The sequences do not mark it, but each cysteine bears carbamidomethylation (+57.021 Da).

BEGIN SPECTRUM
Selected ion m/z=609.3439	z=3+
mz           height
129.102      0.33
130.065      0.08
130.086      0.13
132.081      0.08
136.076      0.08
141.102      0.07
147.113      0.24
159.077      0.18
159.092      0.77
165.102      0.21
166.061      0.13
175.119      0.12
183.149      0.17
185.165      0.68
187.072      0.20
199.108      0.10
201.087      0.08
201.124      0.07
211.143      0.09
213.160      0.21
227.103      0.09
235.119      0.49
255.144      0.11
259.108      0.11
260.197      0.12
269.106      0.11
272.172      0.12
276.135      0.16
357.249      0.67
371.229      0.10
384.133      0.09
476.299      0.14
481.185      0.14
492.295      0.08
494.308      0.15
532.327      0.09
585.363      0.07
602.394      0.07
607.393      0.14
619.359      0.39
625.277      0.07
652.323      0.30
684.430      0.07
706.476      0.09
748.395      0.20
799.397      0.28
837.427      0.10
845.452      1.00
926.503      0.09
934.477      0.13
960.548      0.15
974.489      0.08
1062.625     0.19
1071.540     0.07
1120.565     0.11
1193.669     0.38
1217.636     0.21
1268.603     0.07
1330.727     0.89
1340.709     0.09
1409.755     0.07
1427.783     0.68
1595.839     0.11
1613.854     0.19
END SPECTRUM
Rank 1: VLWPHMDIQVLHPLK
Reliability: 99%
Formula: C87H136N22O19S
Backbone bonds with an ion: 11 of 14
Protein: EGF-like domain-containing protein (NEMVEDRAFT_v1g60176, A7RXU8)
Location: 652-666
Observed mass: 1825.010 Da
Residues the ladder does not order: V1-L2, D7-Q9
Fragment annotation: y(1) at 147.113 | y(2) at 260.197 | y(3) at 357.249 | y(4) at 494.308 | y(5) at 607.393 | y(9) at 1062.625 | y(10) at 1193.669 | y(11) at 1330.727 | y(12) at 1427.783 | y(13) at 1613.854 | b(2) at 213.160 | b(9) at 1120.565 | y(1)-H2O at 129.102 | y(1)-NH3 at 130.086 | y(4)-H2O at 476.299 | y(13)-H2O at 1595.839 | b(8)-H2O at 974.489 | a(2) at 185.165 | internal PL-CO at 183.149 | internal PL at 211.143 | internal PH at 235.119 | internal HM at 269.106 | internal HMD at 384.133 | internal PHMD at 481.185 | immonium W at 159.092

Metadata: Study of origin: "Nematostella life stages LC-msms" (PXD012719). Sample organism: Nematostella vectensis. The digest was prepared with trypsin. Note that the instrument was Q Exactive. Charge deconvolution was applied to those fragments whose charge was readable.